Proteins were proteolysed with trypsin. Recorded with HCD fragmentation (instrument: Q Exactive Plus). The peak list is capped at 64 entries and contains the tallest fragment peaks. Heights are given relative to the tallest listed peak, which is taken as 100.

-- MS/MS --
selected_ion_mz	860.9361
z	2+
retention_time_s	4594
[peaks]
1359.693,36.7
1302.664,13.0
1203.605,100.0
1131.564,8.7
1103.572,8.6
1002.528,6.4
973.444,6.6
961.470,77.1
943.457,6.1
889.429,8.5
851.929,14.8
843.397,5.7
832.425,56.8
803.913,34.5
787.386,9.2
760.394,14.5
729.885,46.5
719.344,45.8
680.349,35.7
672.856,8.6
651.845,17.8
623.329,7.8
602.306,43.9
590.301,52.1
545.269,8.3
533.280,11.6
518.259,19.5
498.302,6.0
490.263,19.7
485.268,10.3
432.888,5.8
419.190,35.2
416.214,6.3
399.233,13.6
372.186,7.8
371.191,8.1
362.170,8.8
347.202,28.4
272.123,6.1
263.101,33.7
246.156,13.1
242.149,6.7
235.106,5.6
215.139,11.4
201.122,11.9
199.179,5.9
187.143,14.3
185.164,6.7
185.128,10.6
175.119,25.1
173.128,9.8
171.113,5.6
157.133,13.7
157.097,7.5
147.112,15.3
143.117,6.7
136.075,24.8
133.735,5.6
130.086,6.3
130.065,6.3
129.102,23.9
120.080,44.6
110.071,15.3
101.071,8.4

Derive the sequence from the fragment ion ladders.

The precursor's neutral mass is 1719.858 Da, given m/z 860.9361 and charge 2+.

From a start of water plus a proton (19.018), the y ions read from the C-terminal end:
y1 175.119: +156.101 = R
y2 246.156: +71.037 = A
y3 347.202: +101.046 = T
y4 533.280: +186.078 = W
y5 590.301: +57.021 = G
y6 719.344: +129.043 = E
y7 832.425: +113.081 = L/I
y8 961.470: +129.045 = E
y? 1203.605: +242.135 = maybe E + L/I, or K + N; order not shown
y? 1302.664: +99.059 = V
y? 1359.693: +57.029 = G
Delta mass, final y ion to intact peptide (MH+): 361.17 = residues not identified by this step

Start at 1.007 (a proton) and follow the b series from the N-terminus:
b2 263.101: +262.094 = maybe D + F, or M + M; order not shown
b3 362.170: +99.069 = V
b4 419.190: +57.020 = G
b5 518.259: +99.069 = V
b? 760.394: +242.135 = maybe E + L/I, or K + N; order not shown
b? 889.429: +129.035 = E
b? 1002.528: +113.099 = L/I
b? 1131.564: +129.036 = E

Result: {262.094}VGV{242.135}ELEGWTAR, incomplete where a mass is shown. L = Leu or Ile.

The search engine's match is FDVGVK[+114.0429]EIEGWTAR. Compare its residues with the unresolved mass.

262.094 Da is FD, whose residues add up to 262.095.
242.135 Da is K[+114.0429], whose residues add up to 242.138.
Total: 1719.858 Da calculated, 1719.858 Da from the precursor.

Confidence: very high
Assigned peaks: imm(F) (120.080) | VG-CO internal (129.102) | VG internal (157.097) | y1 (175.119) | a2 (235.106) | y2 (246.156) | b2 (263.101) | DVG internal (272.123) | y3 (347.202) | b3 (362.170) | DVGV internal (371.191) | K[+114.0429]E internal (372.186) | GVK[+114.0429] internal (399.233) | b4 (419.190) | K[+114.0429]EI internal (485.268) | a5 (490.263) | VGVK[+114.0429] internal (498.302) | b5 (518.259) | y4 (533.280) | y5 (590.301) | y9++ (602.306) | y10++ (651.845) | y11++ (680.349) | y6 (719.344) | y12++ (729.885) | b6 (760.394) | y7 (832.425) | parent-H2O++ (851.929) | b7 (889.429) | y8-H2O (943.457) | y8 (961.470) | b8 (1002.528) | a9 (1103.572) | b9 (1131.564) | y9 (1203.605) | y10 (1302.664) | y11 (1359.693)